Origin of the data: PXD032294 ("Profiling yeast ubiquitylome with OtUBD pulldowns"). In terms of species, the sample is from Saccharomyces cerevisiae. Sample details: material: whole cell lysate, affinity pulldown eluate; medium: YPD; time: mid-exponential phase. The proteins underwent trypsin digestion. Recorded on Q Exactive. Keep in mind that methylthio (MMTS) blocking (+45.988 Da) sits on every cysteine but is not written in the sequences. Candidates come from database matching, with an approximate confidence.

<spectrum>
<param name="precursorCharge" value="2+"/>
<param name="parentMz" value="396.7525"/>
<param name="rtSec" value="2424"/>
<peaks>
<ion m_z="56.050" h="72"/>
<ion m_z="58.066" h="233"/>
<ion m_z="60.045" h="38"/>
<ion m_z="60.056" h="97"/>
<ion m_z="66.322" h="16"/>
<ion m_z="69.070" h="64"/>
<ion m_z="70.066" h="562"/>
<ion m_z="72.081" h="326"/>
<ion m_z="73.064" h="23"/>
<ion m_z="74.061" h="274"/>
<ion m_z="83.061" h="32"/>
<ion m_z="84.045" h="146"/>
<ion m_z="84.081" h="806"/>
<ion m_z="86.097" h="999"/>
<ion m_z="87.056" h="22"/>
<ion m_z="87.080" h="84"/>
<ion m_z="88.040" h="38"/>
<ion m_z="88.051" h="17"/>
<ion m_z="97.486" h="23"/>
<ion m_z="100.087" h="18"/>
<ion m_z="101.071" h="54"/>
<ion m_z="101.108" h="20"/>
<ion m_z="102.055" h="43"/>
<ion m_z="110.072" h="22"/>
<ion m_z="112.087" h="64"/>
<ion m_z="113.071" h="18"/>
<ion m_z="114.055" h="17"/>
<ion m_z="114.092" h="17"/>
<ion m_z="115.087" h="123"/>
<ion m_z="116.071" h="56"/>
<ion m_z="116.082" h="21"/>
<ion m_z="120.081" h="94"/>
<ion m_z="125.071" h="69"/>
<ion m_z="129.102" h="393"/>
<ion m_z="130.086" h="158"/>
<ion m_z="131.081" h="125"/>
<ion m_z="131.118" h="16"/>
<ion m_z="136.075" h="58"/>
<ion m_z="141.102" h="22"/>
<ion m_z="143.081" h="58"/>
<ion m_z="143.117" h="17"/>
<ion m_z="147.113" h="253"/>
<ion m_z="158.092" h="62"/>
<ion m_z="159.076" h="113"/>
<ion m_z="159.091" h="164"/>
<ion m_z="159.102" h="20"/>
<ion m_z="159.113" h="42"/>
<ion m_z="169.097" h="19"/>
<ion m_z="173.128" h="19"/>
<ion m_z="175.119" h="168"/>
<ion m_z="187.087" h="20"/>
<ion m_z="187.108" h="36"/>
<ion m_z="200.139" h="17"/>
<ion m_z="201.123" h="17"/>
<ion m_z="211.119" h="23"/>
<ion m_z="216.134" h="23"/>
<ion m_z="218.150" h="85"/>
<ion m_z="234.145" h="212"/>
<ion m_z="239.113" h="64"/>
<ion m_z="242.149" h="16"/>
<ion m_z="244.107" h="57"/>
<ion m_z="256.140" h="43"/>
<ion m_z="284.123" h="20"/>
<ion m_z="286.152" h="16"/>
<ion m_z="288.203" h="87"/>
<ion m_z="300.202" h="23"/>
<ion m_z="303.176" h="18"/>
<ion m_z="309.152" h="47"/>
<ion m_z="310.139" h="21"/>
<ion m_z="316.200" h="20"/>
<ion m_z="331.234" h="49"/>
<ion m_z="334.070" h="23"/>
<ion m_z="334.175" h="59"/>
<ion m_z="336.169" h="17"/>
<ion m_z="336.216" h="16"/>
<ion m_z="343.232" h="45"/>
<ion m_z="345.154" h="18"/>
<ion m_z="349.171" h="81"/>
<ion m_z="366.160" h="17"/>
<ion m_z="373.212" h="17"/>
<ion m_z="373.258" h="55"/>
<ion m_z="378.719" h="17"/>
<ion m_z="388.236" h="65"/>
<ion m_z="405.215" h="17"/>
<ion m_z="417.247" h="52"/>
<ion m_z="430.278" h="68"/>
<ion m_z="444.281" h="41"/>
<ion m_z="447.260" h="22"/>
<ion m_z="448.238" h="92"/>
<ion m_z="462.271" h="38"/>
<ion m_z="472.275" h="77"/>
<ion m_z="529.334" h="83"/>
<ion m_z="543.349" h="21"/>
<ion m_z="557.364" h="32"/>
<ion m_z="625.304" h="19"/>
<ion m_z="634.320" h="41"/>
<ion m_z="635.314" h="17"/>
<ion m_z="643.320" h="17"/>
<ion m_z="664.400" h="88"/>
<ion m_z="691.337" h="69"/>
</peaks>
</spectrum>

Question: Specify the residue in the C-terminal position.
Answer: The residue is lysine (K).

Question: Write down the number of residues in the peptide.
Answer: 7 amino acid residues.

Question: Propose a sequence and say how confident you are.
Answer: KGYILAK
Estimated confidence: fairly high
Not ruled out: n/a

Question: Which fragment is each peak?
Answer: 147.113 = y(1); 218.150 = y(2); 331.234 = y(3); 664.400 = y(6); 462.271 = b(4); 129.102 = y(1)-H2O; 130.086 = y(1)-NH3; 200.139 = y(2)-H2O; 201.123 = y(2)-NH3; 169.097 = b(2)-NH3; 101.108 = a(1); 388.236 = parent-NH3 2+; 334.175 = int GYI; 447.260 = int GYIL; 84.081 = imm K-NH3; 86.097 = imm L/I; 136.075 = imm Y

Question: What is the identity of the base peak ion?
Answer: Ion imm L/I is the peak at m/z 86.097: the immonium ion of leucine or isoleucine.